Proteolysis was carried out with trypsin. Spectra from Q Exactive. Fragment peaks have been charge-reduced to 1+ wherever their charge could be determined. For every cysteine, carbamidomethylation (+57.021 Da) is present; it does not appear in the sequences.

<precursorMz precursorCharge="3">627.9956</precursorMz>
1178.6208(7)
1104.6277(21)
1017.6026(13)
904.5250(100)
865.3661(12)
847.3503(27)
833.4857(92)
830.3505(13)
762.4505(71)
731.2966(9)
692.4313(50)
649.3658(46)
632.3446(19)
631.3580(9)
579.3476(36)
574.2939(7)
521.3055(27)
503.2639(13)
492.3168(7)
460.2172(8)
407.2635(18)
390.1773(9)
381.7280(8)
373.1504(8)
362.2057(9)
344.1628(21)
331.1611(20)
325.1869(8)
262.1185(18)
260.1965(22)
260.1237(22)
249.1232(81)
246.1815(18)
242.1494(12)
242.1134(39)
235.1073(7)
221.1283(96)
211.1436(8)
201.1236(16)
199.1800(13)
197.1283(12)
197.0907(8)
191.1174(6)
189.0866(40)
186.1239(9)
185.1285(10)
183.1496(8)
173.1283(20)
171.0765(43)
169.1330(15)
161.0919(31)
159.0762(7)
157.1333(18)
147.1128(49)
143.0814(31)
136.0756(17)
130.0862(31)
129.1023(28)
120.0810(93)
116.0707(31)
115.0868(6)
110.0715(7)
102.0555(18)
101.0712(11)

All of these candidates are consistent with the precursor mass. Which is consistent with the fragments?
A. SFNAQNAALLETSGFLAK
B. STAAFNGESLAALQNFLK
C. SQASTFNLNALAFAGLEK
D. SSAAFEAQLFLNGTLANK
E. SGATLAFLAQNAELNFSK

Selected: B, STAAFNGESLAALQNFLK. The b and y ion matches total 3 for A, 15 for B, 1 for C, 1 for D and 1 for E.

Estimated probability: 99%
Peaks accounted for: immonium Q 101.0712, immonium E 102.0555, int(AA-CO) 115.0868, immonium F 120.0810, y1-H2O 129.1023, y1-NH3 130.0862, int(AA) 143.0814, y1 147.1128, int(LA-CO) 157.1333, a2 161.0919, b2-H2O 171.0765, int(SL-CO) 173.1283, int(LA) 185.1285, b2 189.0866, int(SL) 201.1236, b3-H2O 242.1134, int(LQ) 242.1494, b3 260.1237, y2 260.1965, int(FN) 262.1185, y5 2+ 325.1869, b4 331.1611, y6 2+ 381.7280, int(QNF) 390.1773, y3 407.2635, b5-H2O 460.2172, int(LQNF) 503.2639, y4 521.3055, y5-NH3 632.3446, y5 649.3658, y6 762.4505, y7 833.4857, b9-H2O 847.3503, b9 865.3661, y8 904.5250, y9 1017.6026